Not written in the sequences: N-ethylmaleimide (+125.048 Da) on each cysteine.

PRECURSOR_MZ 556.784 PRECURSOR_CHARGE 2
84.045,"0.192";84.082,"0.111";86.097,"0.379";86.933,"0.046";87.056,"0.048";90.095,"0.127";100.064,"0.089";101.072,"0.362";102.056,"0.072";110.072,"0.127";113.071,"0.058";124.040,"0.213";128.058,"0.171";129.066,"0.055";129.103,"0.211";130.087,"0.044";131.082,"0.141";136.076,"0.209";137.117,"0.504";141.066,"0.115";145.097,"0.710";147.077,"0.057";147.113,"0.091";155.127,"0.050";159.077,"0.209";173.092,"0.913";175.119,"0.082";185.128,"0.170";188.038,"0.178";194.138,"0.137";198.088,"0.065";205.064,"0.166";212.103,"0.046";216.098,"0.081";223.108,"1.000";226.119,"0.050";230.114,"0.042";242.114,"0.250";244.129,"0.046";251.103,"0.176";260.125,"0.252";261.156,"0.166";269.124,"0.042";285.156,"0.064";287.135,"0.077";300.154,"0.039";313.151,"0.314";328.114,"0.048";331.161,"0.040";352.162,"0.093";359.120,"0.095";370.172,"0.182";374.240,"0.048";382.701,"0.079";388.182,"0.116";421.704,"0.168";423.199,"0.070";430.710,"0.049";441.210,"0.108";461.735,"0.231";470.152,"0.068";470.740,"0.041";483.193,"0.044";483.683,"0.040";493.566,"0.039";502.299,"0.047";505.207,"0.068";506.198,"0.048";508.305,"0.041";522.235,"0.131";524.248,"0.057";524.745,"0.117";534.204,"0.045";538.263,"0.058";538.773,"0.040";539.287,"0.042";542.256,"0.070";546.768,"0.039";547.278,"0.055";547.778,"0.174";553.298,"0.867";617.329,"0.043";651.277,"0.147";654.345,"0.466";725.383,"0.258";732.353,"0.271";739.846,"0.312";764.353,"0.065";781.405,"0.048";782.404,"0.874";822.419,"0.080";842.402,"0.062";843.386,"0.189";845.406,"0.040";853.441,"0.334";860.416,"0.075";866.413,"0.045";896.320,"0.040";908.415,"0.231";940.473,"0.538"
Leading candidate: TASAGATPGVDR[Label:13C(6)15N(4)]
Estimated confidence: near certain
Other possibilities: none
Calculated monoisotopic mass: 1111.5497 Da
Matched intensity: 50%
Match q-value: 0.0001
Protein: Kelch domain-containing protein 10 homolog (slim, A1ZB86)
Position in protein: 302-313
Peaks accounted for:
- 185.13: y1+
- 300.15: y2+
- 553.30: y5+
- 654.35: y6+
- 725.38: y7+
- 782.40: y8+
- 853.44: y9+
- 940.47: y10+
- 470.74: y10++
- 173.09: b2+
- 260.13: b3+
- 331.16: b4+
- 388.18: b5+
- 382.70: y8-H2O++
- 461.74: y10-H2O++
- 242.11: b3-H2O+
- 313.15: b4-H2O+
- 370.17: b5-H2O+
- 441.21: b6-H2O+
- 542.26: b7-H2O+
- 145.10: a2+
- 547.78: parent-H2O++
- 101.07: internal AG-CO
- 129.07: internal AG
- 131.08: internal AS-CO
- 141.07: internal AS-H2O
- 159.08: internal AS
- 198.09: internal SAG-H2O
- 212.10: internal ASA-H2O
- 216.10: internal SAG
- 230.11: internal ASA
- 287.14: internal ASAG

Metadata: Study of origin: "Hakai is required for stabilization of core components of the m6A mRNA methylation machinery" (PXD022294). Biological source: Drosophila melanogaster. Sample conditions: strain: S2R+; material: cells; silac mix: Hakai knockdown (heavy) vs lacZ control knockdown (light), forward. Digest: trypsin. The peptide ions were fragmented by HCD; the mass spectrometer was Q Exactive Plus.